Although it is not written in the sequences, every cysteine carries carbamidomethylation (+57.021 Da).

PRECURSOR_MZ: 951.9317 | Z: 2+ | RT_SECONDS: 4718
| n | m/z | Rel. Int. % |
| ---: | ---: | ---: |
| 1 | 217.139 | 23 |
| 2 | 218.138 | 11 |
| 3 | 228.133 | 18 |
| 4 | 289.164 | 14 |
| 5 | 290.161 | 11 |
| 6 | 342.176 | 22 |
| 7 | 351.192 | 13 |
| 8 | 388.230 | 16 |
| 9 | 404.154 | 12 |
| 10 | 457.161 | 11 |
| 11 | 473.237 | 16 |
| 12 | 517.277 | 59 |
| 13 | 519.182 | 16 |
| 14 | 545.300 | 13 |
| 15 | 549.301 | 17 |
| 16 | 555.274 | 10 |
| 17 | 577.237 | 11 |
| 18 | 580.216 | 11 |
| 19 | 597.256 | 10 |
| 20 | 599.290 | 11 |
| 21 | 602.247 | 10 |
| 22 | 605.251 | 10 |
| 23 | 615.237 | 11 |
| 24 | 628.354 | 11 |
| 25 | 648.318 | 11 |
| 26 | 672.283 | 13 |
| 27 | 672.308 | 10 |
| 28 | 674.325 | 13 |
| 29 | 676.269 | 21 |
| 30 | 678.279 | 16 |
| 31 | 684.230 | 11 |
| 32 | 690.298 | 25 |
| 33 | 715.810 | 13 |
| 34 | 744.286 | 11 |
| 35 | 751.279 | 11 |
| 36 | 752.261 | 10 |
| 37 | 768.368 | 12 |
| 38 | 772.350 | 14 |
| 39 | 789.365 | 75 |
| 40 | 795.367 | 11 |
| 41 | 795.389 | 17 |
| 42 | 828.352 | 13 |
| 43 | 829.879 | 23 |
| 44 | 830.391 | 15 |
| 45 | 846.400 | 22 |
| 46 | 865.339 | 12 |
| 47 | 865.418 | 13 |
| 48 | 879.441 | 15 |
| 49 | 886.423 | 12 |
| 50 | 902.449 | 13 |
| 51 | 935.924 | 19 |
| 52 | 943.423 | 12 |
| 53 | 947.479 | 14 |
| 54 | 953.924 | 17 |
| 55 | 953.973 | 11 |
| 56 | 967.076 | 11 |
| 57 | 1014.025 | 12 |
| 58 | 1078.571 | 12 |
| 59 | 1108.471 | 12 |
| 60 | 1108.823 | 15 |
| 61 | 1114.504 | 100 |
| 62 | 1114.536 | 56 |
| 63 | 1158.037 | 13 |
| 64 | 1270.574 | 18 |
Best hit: MIIDCGVGDFFMEVNR 99%
Theoretical neutral mass: 1901.8474 Da | Intensity explained: 43% | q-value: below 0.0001 | Protein match: Candidate esterase Carbohydrate esterase family 1 (Fjoh_4810, A5FAG7) | Observed mass: 1901.849 Da | Residues the ladder does not order: I3-D4, D9-F10, N15-R16
Fragment ions: 1114.504 -> y9; 789.365 -> b7; 517.277 -> y4; 690.298 -> b6; 829.879 -> y14++; 217.139 -> a2; 846.400 -> b8; 1270.574 -> y11; 795.389 -> y6; 473.237 -> b4; 388.230 -> y3; 289.164 -> y2; 715.810 -> y12++; 672.283 -> b6-H2O; 886.423 -> y15++; 943.423 -> p-NH3++; 1108.471 -> b10; 648.318 -> y5

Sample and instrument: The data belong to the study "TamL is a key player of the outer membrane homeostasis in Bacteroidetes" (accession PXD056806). Sample origin: Flavobacterium johnsoniae. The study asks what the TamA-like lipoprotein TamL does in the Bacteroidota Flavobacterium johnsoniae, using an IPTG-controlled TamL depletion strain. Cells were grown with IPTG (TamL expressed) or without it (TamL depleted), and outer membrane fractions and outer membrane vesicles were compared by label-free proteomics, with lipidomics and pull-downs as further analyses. Cleavage enzyme: trypsin. The instrument in this experiment was timsTOF Pro.